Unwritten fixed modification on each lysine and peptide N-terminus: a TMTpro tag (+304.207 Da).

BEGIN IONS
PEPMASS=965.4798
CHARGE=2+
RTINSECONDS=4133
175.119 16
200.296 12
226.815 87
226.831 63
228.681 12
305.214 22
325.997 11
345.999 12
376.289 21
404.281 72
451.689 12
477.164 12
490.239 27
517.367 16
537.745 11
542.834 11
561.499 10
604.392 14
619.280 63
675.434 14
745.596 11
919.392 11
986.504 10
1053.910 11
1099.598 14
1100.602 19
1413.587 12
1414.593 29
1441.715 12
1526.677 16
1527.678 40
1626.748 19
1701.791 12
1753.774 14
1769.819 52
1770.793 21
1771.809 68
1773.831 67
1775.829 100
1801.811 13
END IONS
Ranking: {"VLSASSYSPDEWER": 0.99}
Molecular formula: C79[13C]7H129N19[15N]2O29; Calculated monoisotopic mass: 1928.9441 Da; Cleavages seen: 8 of 13; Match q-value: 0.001; Measured neutral mass: 1928.945 Da; Order not shown by the fragments: S5-S8, P9-D10, W12-E13
Peaks accounted for: 175.119 is y1, 305.214 is intact tag, 376.289 is a1, 404.281 is b1, 490.239 is y3, 517.367 is b2, 604.392 is b3, 619.280 is y4, 675.434 is b4, 1099.598 is b8, 1413.587 is y12, 1526.677 is y13

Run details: Digestion was done with trypsin. The instrument used was Orbitrap Fusion Lumos.